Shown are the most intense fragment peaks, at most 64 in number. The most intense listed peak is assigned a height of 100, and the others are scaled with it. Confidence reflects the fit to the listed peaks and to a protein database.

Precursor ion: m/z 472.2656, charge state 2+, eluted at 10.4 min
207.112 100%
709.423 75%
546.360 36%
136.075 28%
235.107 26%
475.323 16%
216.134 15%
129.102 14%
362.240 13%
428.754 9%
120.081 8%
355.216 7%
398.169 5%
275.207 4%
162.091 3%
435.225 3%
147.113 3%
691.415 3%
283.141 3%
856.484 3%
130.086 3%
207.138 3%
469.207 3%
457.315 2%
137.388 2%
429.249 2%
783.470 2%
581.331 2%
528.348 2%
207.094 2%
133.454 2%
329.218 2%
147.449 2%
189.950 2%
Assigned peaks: 147.11 y1; 275.21 y2; 362.24 y3; 475.32 y4; 546.36 y5; 709.42 y6; 355.22 y6²⁺; 856.48 y7; 428.75 y7²⁺; 235.11 b2; 398.17 b3; 469.21 b4; 129.10 y1-H2O; 130.09 y1-NH3; 457.32 y4-H2O; 528.35 y5-H2O; 691.42 y6-H2O; 207.11 a2; 216.13 SK internal; 329.22 ISK internal; 435.23 YAIS internal; 120.08 Imm-F; 136.08 Imm-Y
Candidate sequences:
- SFYAISKK [99%]
Modifications: none; Calculated mass: 942.5175 Da; Precursor error: -0.9 ppm; Cleavages seen: 7 of 7; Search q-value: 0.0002; Species: Eubacterium maltosivorans; Observed mass: 942.517 Da; Order not shown by the fragments: none

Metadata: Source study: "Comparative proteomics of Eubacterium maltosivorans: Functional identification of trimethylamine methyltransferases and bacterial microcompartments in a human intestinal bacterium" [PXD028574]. Sample origin: Eubacterium maltosivorans. The digestion used trypsin. The instrument was Orbitrap Exploris 480, and the fragmentation method was HCD.